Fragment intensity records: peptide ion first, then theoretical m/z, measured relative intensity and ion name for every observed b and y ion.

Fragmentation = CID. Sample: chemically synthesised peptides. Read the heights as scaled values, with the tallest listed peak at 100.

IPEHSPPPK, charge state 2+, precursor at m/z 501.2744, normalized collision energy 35
147.113;1 y1
211.144;2 b2
219.639;1 y4 2+
244.166;2 y2
263.155;1 y5 2+
282.642;1 b5 2+
331.685;3 y6 2+
340.187;3 b3
341.218;4 y3
379.695;3 b7 2+
396.206;4 y7 2+
428.222;2 b8 2+
438.271;9 y4
444.732;100 y8 2+
477.246;3 b4
525.303;6 y5
564.278;5 b5
661.330;1 b6
662.362;7 y6
758.383;2 b7
791.405;8 y7
855.436;1 b8
888.457;5 y8

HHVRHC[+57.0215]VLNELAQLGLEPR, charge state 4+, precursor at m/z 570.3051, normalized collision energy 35
175.119;3 y1
177.436;1 b4 3+
201.111;1 y3 2+
223.123;1 b5 3+
257.653;2 y4 2+
272.172;26 y2
275.125;1 b2
276.466;1 b6 3+
286.164;1 y5 2+
309.489;1 b7 3+
334.180;1 b5 2+
342.706;7 y6 2+
347.184;1 b8 3+
374.194;1 b3
385.198;1 b9 3+
401.214;10 y3
406.735;6 y7 2+
414.196;1 b6 2+
428.212;3 b10 3+
442.253;5 y8 2+
463.730;1 b7 2+
465.907;11 b11 3+
489.586;25 b12 3+
514.298;15 y4
520.272;3 b8 2+
530.295;2 b4
532.272;79 b13 3+
563.317;1 y10 2+
577.293;1 b9 2+
583.642;2 y15 3+
588.974;31 b15 3+
620.338;1 y11 2+
626.669;14 b16 3+
641.815;10 b10 2+
667.354;2 b5
668.698;4 y17 3+
669.683;8 b17 3+
676.880;2 y12 2+
684.404;28 y6
698.357;13 b11 2+
714.385;1 y18 3+
733.875;26 b12 2+
797.905;100 b13 2+
806.430;3 y14 2+
812.462;5 y7
827.384;1 b6
854.447;3 b14 2+
874.959;1 y15 2+
882.957;12 b15 2+
883.500;12 y8
926.453;1 b7
939.499;1 b16 2+
996.584;1 y9
1002.544;1 y17 2+
1039.537;1 b8
1052.547;1 b18 2+
1071.073;1 y18 2+
1153.580;1 b9
1466.743;1 b12

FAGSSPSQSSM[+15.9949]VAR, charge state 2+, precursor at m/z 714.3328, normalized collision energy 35
219.113;3 b2
246.156;3 y2
276.134;3 b3
345.224;6 y3
363.166;3 b4
441.211;1 y8 2+
450.198;7 b5
489.737;26 y9 2+
492.260;4 y4
533.253;13 y10 2+
547.251;1 b6
576.769;2 y11 2+
579.292;9 y5
605.280;19 y12 2+
634.283;1 b7
640.799;6 y13 2+
666.324;21 y6
762.342;3 b8
794.383;7 y7
849.374;2 b9
881.415;6 y8
936.406;1 b10
978.467;100 y9
1065.499;21 y10
1083.441;1 b11
1152.531;3 y11
1182.510;2 b12
1209.553;6 y12
1253.547;2 b13
1280.590;1 y13

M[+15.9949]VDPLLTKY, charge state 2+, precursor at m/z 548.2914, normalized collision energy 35
182.081;11 y1
247.111;37 b2
262.658;1 y4 2+
310.176;57 y2
319.200;1 y5 2+
362.138;60 b3
367.726;6 y6 2+
411.224;81 y3
425.239;5 y7 2+
457.754;13 b8 2+
459.191;2 b4
524.308;31 y4
572.275;23 b5
637.392;3 y5
685.359;80 b6
734.445;100 y6
786.407;86 b7
849.472;92 y7
914.502;13 b8
948.540;4 y8